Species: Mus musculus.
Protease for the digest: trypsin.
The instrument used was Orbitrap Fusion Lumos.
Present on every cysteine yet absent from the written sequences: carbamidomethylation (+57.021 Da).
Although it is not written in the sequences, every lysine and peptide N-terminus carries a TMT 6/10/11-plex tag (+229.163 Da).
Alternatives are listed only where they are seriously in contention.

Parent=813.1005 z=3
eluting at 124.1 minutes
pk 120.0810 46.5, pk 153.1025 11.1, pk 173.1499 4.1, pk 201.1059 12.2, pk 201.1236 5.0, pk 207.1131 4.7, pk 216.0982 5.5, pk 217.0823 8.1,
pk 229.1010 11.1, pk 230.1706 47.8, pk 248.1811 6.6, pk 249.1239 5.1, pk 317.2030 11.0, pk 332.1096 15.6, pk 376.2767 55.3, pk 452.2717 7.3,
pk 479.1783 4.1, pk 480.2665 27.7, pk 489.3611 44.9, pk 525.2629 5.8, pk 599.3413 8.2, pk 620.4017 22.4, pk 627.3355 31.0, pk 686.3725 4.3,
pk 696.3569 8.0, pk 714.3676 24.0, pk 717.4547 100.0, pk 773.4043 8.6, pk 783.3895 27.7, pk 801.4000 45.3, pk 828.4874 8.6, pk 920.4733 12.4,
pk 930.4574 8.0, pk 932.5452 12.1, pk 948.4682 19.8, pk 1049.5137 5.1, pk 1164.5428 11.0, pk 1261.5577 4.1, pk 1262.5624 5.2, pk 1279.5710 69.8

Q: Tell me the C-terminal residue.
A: It is lysine (K).

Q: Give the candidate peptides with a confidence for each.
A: SYFSSFTDDIISQPMLK
Posterior probability: 0.99
Other candidates: n/a

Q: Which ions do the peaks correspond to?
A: 717.45 [y4]; 1279.57 [b9]; 376.28 [y1]; 230.17 [cleaved tag]; 120.08 [immonium F]; 801.40 [b5]; 489.36 [y2]; 627.34 [b3]; 480.27 [b2]; 783.39 [b5-H2O]; 714.37 [b4]; 620.40 [y3]; 948.47 [b6]; 332.11 [internal-TDD]; 920.47 [a6]; 201.11 [internal-PM-CO]; 932.55 [y6]; 229.10 [internal-PM]; 317.20 [b1]; 1164.54 [b8]; 773.40 [a5]; 828.49 [y5-NH3]; 599.34 [a3]; 217.08 [internal-TD]; 696.36 [b4-H2O]; 930.46 [b6-H2O]; 452.27 [a2]; 216.10 [internal-SQ]; 1262.56 [b9-H2O+i]; 1049.51 [b7]; 249.12 [internal-FT]; 201.12 [internal-IS]; 686.37 [y10-NH3²⁺]; 1261.56 [b9-H2O]; 479.18 [internal-FTDD]